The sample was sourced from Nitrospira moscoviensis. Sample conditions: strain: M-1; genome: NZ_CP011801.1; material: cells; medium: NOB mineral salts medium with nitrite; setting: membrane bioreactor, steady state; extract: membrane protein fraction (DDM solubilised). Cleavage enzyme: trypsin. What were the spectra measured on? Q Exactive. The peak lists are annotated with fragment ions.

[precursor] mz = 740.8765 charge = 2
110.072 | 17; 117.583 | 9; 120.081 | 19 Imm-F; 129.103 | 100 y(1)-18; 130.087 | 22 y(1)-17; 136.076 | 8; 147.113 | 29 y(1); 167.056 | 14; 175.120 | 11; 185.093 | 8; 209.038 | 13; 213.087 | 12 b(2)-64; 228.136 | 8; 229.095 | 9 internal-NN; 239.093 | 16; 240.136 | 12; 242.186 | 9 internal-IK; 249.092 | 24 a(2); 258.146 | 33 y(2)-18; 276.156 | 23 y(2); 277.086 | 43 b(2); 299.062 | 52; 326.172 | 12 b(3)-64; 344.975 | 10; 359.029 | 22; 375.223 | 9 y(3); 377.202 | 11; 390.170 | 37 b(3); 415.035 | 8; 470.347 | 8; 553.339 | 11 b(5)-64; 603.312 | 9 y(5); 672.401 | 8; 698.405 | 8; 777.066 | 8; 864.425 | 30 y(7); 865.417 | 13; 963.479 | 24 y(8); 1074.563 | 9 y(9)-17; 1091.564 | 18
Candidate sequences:
#1 M(ox)EIKVFNNNVEK - 99%
Monoisotopic mass: 1479.7392 Da
Matched intensity: 62%
Bond coverage: 8 of 11
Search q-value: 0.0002
Protein match: Small ribosomal subunit protein bS21 (rpsU, A0A0K2GJ41)
Residues: 1-12
Observed mass: 1479.738 Da